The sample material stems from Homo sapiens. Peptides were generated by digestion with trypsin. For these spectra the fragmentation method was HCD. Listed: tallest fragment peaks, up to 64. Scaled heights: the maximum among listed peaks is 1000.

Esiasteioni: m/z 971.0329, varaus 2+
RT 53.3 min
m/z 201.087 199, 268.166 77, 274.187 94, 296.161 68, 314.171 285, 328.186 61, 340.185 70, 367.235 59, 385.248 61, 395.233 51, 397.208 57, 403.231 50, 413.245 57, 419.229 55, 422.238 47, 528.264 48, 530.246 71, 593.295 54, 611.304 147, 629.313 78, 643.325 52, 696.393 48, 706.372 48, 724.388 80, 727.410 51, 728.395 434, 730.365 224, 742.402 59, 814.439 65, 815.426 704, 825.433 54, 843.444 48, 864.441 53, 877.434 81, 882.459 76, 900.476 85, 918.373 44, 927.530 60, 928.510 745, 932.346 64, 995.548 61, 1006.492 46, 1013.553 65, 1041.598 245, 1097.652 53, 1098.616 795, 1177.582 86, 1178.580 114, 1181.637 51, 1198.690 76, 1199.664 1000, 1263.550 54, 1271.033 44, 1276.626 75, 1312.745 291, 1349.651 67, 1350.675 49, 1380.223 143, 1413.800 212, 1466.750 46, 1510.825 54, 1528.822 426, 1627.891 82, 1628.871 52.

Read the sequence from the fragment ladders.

The uncharged mass of the precursor at m/z 971.0329 (2+) is 1940.051 Da.

Reading the y ions from the C-terminus, with water plus a proton (19.018) as the start:
y2 274.187: +255.169 = possibly R + V
y3 403.231: +129.044 = E
y? 728.395: +325.164 = a gap, not read here
y? 815.426: +87.031 = S
y? 928.510: +113.084 = L/I
y? 1041.598: +113.088 = L/I
y? 1098.616: +57.018 = G
y? 1199.664: +101.048 = T
y? 1312.745: +113.081 = L/I
y? 1413.800: +101.055 = T
y? 1528.822: +115.022 = D
y? 1627.891: +99.069 = V
What is left from the last y ion to MH+: 313.17 = a gap, not read here

b series, read from the N-terminus, starting from a proton (1.007):
b2 201.087: +200.080 = possibly A + E
b3 314.171: +113.084 = L/I
b5 528.264: +214.093 = possibly D + V
b6 629.313: +101.049 = T
b7 742.402: +113.089 = L/I
b8 843.444: +101.042 = T
b9 900.476: +57.032 = G
b10 1013.553: +113.077 = L/I

What the steps support is {200.080}LVDTLTGLLS{325.164}E{255.169}; they leave the rest open. L is written for L/I.

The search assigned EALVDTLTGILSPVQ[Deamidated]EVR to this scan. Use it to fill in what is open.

Gap 200.080 -> EA (200.080)
Gap 325.164 -> PVQ[Deamidated] (325.164)
Gap 255.169 -> VR (255.170)
Calculated mass 1940.047 Da; observed 1940.051 Da.

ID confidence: firm
Labelled peaks:
1199.664  y11+
1098.616  y10+
928.510  y8+
815.426  y7+
728.395  y6+
1528.822  y14+
1312.745  y12+
314.171  b3+
1041.598  y9+
1413.800  y13+
201.087  b2+
611.304  b6-H2O+
274.187  y2+
900.476  b9+
1627.891  y15+
724.388  b7-H2O+
629.313  b6+
882.459  b9-H2O+
296.161  b3-H2O+
1013.553  b10+
328.186  internal LVD
385.248  internal LTGI
995.548  b10-H2O+
742.402  b7+
1510.825  y14-H2O+
825.433  b8-H2O+
395.233  b4-H2O+
403.231  y3+
528.264  b5+
843.444  b8+